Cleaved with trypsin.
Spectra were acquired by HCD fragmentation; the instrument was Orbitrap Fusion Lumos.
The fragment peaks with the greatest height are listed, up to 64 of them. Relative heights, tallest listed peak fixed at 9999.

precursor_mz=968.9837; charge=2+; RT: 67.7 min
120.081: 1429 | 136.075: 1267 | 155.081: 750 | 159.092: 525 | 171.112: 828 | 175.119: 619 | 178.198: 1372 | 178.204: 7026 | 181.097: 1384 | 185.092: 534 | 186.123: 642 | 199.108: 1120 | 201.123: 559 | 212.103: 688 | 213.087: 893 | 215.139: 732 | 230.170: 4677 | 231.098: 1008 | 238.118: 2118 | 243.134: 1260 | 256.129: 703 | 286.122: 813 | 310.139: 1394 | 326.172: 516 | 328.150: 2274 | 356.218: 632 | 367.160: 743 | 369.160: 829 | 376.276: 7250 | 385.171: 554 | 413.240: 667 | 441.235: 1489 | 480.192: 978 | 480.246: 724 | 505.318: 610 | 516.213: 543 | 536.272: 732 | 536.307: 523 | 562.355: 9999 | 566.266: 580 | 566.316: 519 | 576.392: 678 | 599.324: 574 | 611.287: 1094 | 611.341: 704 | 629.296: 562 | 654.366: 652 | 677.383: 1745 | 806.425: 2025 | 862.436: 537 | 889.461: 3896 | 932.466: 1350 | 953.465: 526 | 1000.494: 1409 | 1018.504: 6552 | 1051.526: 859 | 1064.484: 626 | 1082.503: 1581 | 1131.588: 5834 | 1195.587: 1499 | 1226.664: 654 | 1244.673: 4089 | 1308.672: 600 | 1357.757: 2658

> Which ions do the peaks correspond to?
y1 (376.276), y2 (562.355), y3 (677.383), y4 (806.425), y5 (953.465), y6 (1082.503), y7 (1195.587), y8 (1308.672), b3 (286.122), b5 (516.213), b6 (629.296), y5-CH4SO (889.461), y6-CH4SO (1018.504), y6-H2O (1064.484), y7-CH4SO (1131.588), y8-CH4SO (1244.673), y9-CH4SO (1357.757), b4-H2O (369.160), b6-H2O (611.287), int. GPT-H2O (238.118), int. GPT (256.129), int. PTE-H2O (310.139), int. PTE (328.150), int. ELL (356.218), int. GPTE (385.171), int. PTEL (441.235), immonium W (159.092), cleaved tag (230.170)

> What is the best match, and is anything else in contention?
MGPTELLIEM[Oxidation]EDWK[TMT6plex] (0.99)

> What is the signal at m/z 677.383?
m/z 677.383 is identified as y3, representing the last 3 residues (DWK), charge 1+.

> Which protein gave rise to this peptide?
Fibrinogen beta chain (Fgb, Q8K0E8), residues 325 to 338.

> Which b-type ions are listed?
b3, b5 and b6.